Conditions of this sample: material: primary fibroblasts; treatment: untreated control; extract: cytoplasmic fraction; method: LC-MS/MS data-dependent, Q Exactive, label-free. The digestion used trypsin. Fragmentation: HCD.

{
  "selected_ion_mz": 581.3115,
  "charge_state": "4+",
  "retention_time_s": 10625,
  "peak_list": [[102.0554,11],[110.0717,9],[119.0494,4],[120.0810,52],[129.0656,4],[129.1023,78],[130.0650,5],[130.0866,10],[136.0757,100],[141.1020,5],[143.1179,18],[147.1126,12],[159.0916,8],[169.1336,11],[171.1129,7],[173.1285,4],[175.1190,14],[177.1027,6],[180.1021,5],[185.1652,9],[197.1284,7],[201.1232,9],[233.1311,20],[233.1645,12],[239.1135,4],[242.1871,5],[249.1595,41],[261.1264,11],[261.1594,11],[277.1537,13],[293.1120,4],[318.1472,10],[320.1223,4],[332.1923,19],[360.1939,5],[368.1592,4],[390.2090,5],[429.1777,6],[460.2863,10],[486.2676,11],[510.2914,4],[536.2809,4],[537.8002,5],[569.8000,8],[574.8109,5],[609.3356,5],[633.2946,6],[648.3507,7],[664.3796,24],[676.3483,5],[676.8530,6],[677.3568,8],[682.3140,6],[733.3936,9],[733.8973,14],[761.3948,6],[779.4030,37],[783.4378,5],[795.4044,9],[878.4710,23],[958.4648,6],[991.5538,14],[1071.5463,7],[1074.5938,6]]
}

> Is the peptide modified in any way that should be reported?
Yes. On the peptide: oxidation on M11.

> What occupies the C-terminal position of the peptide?
Lysine (K)

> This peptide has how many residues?
The peptide is 20 residues long.

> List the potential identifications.
IYLKGFYEGIM(+15.99)LVDGFKGQK
Conf.: confident, 99%

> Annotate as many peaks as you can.
y1: 147.1126
y3: 332.1923
y4: 460.2863
y6: 664.3796
y7: 779.4030
y7++: 390.2090
y8: 878.4710
y9: 991.5538
y10++: 569.8000
b2: 277.1537
b9: 1071.5463
b9++: 536.2809
y1-H2O: 129.1023
y1-NH3: 130.0866
y7-H2O: 761.3948
y10-CH4SO: 1074.5938
y10-CH4SO++: 537.8002
a2: 249.1595
int(GI-CO): 143.1179
int(GI): 171.1129
int(IM(+15.99)-CO): 233.1311
int(LK): 242.1871
int(IM(+15.99)): 261.1264
int(YE): 293.1120
int(GIM(+15.99)): 318.1472
int(DGF): 320.1223
int(M(+15.99)LV): 360.1939
int(GFY): 368.1592
immonium E: 102.0554
immonium F: 120.0810
immonium Y: 136.0757

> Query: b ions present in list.
b2 and b9.